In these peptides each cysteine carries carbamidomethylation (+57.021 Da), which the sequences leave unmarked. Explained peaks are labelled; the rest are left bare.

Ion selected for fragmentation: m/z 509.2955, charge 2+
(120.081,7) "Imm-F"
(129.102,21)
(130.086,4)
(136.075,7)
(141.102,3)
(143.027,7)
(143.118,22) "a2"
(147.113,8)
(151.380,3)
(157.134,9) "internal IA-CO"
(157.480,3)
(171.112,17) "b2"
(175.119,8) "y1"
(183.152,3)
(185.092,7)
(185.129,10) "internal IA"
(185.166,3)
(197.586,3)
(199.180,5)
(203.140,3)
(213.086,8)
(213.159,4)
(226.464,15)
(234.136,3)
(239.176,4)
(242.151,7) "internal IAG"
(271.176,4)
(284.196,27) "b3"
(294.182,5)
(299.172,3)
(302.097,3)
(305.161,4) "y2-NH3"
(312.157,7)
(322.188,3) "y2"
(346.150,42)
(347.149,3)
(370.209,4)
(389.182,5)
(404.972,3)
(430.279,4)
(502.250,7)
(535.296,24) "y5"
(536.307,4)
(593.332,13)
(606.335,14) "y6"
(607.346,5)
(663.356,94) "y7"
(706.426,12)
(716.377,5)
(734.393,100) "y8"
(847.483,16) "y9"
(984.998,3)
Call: GLIAGAGGVFR, probability 99%
Formula: C46H76N14O12 | Mass error: -0.3 ppm | Explained intensity: 59%

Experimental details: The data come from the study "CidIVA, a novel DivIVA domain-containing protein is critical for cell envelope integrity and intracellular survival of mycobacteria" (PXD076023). Recorded for this sample: organism: Mycobacterium smegmatis; material: cell lysate immunoprecipitate; treatment: anti-FLAG pull-down; time: 12 h growth. Proteins were digested with trypsin. Mass spectrometer orbitrap, fragmentation HCD.